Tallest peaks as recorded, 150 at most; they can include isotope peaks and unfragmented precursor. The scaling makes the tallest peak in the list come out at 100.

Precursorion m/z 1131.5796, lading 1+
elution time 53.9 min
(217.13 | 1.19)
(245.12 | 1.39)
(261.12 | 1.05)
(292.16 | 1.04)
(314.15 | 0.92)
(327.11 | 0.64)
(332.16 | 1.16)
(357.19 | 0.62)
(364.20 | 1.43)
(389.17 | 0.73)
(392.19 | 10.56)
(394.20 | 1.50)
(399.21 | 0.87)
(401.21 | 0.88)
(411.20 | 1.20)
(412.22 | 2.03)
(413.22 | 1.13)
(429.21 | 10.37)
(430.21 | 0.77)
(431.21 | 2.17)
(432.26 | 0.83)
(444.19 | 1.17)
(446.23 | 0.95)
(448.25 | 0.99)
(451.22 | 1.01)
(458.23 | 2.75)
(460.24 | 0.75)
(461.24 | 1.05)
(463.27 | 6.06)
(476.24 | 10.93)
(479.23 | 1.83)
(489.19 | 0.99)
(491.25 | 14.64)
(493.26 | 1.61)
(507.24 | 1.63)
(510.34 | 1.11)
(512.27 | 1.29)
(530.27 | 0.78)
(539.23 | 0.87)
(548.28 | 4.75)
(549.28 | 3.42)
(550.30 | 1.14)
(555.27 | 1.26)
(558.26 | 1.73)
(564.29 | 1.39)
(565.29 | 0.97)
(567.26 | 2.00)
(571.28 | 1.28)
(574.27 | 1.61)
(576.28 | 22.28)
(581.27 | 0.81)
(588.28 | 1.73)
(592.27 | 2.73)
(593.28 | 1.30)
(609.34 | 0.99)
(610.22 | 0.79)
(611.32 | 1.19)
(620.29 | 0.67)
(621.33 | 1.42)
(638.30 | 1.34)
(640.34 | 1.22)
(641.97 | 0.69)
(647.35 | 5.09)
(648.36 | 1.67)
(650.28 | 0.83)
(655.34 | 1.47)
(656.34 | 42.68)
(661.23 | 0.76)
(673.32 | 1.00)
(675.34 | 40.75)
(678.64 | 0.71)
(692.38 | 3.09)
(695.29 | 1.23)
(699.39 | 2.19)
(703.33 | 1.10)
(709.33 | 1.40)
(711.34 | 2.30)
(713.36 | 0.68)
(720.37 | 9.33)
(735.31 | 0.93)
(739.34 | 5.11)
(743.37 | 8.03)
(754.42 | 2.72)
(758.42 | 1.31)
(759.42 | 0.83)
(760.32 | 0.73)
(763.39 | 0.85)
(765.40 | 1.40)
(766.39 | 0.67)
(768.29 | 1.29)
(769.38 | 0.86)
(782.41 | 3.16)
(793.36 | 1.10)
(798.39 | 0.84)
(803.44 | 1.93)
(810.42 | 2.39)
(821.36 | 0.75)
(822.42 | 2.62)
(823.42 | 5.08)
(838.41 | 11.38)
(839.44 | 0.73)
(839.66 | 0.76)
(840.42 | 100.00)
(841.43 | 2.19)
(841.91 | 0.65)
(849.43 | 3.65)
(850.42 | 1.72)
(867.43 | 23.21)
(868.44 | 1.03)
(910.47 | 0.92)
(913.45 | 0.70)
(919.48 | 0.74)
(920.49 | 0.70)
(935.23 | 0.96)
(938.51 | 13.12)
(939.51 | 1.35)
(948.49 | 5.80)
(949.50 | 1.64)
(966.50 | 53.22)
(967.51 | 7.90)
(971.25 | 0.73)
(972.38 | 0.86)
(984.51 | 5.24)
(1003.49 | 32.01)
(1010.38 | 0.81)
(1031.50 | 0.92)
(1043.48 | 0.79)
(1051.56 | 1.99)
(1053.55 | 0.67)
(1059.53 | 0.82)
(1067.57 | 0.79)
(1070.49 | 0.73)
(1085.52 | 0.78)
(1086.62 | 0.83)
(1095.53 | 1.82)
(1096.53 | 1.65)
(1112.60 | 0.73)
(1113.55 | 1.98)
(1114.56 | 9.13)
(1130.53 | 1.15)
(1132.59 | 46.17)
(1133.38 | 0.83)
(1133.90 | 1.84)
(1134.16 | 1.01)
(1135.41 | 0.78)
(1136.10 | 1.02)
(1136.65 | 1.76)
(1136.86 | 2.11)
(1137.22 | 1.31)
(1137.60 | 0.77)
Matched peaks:
412.22: y3 +FVF
656.34: y5 +PF
743.37: y6 +S
840.42: y7 +P
1003.49: y8 +Y
292.16: b2 +KY
476.24: b4 +PS
720.37: b6 +PF
867.43: b7 +F
966.50: b8 +V
822.42: y7-H2O
458.23: b4-H2O
703.33: b6-NH3
849.43: b7-H2O
948.49: b8-H2O
448.25: a4
692.38: a6
839.44: a7
938.51: a8
1113.55: precursor-H2O
1114.56: precursor-NH3
217.13: int PF-CO
245.12: int PF
261.12: int YP
314.15: int SPF-H2O
332.16: int SPF
392.19: int PFF
429.21: int PSPF
479.23: int SPFF
576.28: int PSPFF
675.34: int PSPFFV
413.22: y3 isotope
430.21: int PSPF isotope
841.43: y7 isotope
850.42: b7-H2O isotope
868.44: b7 isotope
939.51: a8 isotope
949.50: b8-H2O isotope
967.51: b8 isotope
Proposed sequence: KYPSPFFVF
Match probability: 99%
Modified residues: none
Theoretical neutral mass: 1130.5801 Da
Bond coverage: 7 of 8
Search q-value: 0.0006
Protein's organism: Homo sapiens
Measured neutral mass: 1130.572 Da
Order not fixed by the main ion series: P5-F6

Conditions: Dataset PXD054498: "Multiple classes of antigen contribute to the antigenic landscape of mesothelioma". The sample was prepared from Homo sapiens. Sample conditions: material: pleural effusion cells; clinical group: epithelioid malignant pleural mesothelioma; extract: HLA class I peptides (W6/32 immunoprecipitation). Keep in mind that nobody digested this sample with a protease before measuring it. Instrument used: Bruker Daltonics timsTOF series.